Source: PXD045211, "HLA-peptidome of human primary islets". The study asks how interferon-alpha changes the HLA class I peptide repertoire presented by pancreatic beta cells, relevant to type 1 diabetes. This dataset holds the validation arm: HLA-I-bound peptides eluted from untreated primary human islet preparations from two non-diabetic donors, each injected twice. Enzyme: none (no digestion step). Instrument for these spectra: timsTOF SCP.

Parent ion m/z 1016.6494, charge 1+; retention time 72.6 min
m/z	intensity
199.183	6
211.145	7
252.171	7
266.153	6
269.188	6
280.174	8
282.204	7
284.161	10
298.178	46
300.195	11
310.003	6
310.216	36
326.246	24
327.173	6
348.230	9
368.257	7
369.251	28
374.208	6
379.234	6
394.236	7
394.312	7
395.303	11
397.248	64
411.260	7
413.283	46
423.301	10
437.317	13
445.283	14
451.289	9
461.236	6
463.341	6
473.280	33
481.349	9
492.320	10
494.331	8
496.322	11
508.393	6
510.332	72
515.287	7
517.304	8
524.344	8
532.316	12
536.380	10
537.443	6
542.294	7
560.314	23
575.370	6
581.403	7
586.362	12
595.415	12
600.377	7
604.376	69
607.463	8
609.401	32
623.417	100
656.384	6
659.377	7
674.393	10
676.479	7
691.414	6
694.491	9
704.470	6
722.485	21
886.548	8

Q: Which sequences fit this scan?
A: {"ILVSPLVYL": "very high, 98%"}

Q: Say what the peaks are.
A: 199.183 = a2; 266.153 = internal VSP-H2O; 284.161 = internal VSP; 298.178 = internal SPL; 300.195 = internal LVS; 310.216 = internal PLV; 326.246 = b3; 394.236 = y3; 397.248 = internal LVSP; 413.283 = b4; 473.280 = internal PLVY; 492.320 = b5-H2O; 510.332 = b5; 595.415 = a6; 604.376 = y5; 623.417 = b6; 691.414 = y6; 694.491 = a7; 704.470 = b7-H2O; 722.485 = b7

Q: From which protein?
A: Signal transducer and activator of transcription 3 (STAT3, P40763), residues 665 to 673.